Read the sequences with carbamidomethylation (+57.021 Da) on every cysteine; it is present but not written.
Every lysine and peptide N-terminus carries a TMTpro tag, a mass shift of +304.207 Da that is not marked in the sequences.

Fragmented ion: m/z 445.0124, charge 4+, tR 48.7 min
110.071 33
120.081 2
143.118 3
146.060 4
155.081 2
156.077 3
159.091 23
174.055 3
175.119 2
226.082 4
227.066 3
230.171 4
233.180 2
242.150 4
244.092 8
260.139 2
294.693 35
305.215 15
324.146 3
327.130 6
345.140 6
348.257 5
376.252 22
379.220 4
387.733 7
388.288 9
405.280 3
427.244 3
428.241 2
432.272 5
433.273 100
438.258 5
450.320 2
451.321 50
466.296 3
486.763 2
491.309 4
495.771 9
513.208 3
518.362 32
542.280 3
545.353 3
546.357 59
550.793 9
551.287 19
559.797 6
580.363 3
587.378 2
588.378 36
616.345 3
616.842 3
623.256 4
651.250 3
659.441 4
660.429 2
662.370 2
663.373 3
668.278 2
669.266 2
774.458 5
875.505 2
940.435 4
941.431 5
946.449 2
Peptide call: AGIIQDTWHK (0.99)
Matched intensity: 83%; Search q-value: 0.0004; Organism: Homo sapiens; Order not shown by the fragments: none
Fragment assignments:
451.321,y1+
588.378,y2+
294.693,y2++
774.458,y3+
387.733,y3++
875.505,y4+
438.258,y4++
495.771,y5++
559.797,y6++
616.345,y7++
376.252,b1+
433.273,b2+
546.357,b3+
659.441,b4+
379.220,y3-NH3++
486.763,y5-H2O++
550.793,y6-H2O++
551.287,y6-NH3++
348.257,a1+
405.280,a2+
518.362,a3+
242.150,IQ internal
244.092,QD internal
324.146,WH internal
327.130,QDT-H2O internal
345.140,QDT internal
110.071,imm(H)
159.091,imm(W)
305.215,intact tag
616.842,y7++ 13C

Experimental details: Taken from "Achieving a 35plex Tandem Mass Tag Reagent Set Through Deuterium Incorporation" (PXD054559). Source organism: Homo sapiens. The sample: material: cells. The proteins underwent trypsin digestion. The technique used to fragment the peptides was HCD.